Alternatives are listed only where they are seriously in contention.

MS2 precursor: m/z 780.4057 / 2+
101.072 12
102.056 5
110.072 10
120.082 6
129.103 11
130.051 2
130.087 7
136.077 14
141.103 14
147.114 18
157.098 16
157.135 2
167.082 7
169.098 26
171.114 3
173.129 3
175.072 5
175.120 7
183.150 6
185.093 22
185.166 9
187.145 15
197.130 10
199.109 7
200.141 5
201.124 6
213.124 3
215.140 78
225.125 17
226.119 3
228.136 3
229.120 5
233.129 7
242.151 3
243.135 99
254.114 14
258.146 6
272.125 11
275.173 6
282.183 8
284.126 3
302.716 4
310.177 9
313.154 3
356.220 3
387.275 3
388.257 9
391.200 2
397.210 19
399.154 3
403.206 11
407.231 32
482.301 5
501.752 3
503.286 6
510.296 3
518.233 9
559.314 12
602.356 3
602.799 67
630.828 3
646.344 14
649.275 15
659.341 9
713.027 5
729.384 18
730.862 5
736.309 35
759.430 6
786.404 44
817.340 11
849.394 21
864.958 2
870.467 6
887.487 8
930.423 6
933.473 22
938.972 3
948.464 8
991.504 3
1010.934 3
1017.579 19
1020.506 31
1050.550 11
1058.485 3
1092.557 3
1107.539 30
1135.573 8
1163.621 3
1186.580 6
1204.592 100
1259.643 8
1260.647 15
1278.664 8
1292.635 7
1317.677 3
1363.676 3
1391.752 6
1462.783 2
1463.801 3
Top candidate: ELLPSSFGPEDLQK, probability 99%
Formula: C70H110N16O24 | Monoisotopic mass: 1558.7879 Da | Precursor mass error: +5.7 ppm | Source protein: Cytidine deaminase (CDA, P32320) | Order not shown by the fragments: E1-L2, P9-E10
Peak labels: 101.072 [Imm-Q], 102.056 [a1], 120.082 [Imm-F], 129.103 [y1-H2O], 130.087 [y1-NH3], 147.114 [y1], 157.098 [internal PS-CO], 167.082 [internal PS-H2O], 175.072 [internal SS], 185.093 [internal PS], 201.124 [internal DL-CO], 215.140 [a2], 225.125 [b2-H2O], 229.120 [internal DL], 242.151 [internal LQ], 243.135 [b2], 254.114 [internal PSS-H2O], 258.146 [y2-NH3], 272.125 [internal PSS], 275.173 [y2], 284.126 [internal GPE], 356.220 [b3], 388.257 [y3], 399.154 [internal GPED], 501.752 [y9-H2O(2+)], 503.286 [y4], 602.799 [y11(2+)], 659.341 [y12(2+)], 729.384 [y6], 786.404 [y7], 933.473 [y8], 1020.506 [y9], 1107.539 [y10], 1186.580 [y11-H2O], 1204.592 [y11], 1317.677 [y12]

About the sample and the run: The sample analysed here came from Homo sapiens. Experimental condition: material: saliva; clinical group: healthy; fraction: 5. These are HCD spectra.